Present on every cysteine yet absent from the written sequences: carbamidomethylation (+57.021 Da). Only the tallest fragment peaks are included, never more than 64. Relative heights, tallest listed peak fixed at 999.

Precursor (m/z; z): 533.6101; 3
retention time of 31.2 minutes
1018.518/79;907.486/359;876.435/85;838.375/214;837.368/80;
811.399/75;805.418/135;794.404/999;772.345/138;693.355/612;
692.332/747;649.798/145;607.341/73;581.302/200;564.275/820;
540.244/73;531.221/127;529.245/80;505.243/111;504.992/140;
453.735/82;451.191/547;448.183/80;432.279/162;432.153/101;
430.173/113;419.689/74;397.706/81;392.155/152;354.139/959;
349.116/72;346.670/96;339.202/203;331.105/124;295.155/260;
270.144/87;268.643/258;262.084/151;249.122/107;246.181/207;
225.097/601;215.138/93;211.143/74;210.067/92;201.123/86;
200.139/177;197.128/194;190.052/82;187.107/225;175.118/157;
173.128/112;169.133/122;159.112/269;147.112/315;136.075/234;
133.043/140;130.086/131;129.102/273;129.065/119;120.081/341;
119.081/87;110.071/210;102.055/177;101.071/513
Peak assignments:
mz,ion
147.112,y1 +K
246.181,y2 +V
173.128,y3++ +V
432.279,y4 +S
693.355,y6 +CT
794.404,y7 +T
397.706,y7++
907.486,y8 +I
225.097,b2 +SH
354.139,b3 +E
451.191,b4 +P
564.275,b5 +L
692.332,b6 +Q
346.670,b6++
805.418,b7 +I
453.735,b8++ +T
129.102,y1-H2O
130.086,y1-NH3
1018.518,y9-NH3
159.112,int. SV-CO
187.107,int. SV
197.128,int. IT-H2O
211.143,int. PL
215.138,int. IT
262.084,int. TC
331.105,int. CTS-H2O
339.202,int. PLQ
349.116,int. CTS
448.183,int. CTSV
101.071,Imm-Q
102.055,Imm-E
110.071,Imm-H
133.043,Imm-C(cam)
Candidate: SHEPLQITCTSVVK
How sure: near certain
Alternatives: -
Mods: only the fixed ones
Chemical formula: C68H115N19O23S
Calculated monoisotopic mass: 1597.8134 Da
Bonds covered: 11 of 13
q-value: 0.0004
From protein: FERM, ARHGEF and pleckstrin domain-containing protein 1-like (LOC116291639, A0A6P8HFU6)
Location: 605-618
Stretches of unproven order: S1-H2, C9-T10

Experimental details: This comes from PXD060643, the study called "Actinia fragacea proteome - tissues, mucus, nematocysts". The sample was prepared from Actinia fragacea. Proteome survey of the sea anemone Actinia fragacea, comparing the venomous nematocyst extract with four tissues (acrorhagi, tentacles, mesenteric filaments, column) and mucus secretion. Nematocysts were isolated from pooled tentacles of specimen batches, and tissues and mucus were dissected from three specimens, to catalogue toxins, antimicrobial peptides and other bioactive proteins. The sample: extract: SDT buffer protein extract, trypsin digest. Peptides were generated by digestion with trypsin. MS2 spectra: HCD, acquired on Q Exactive HF.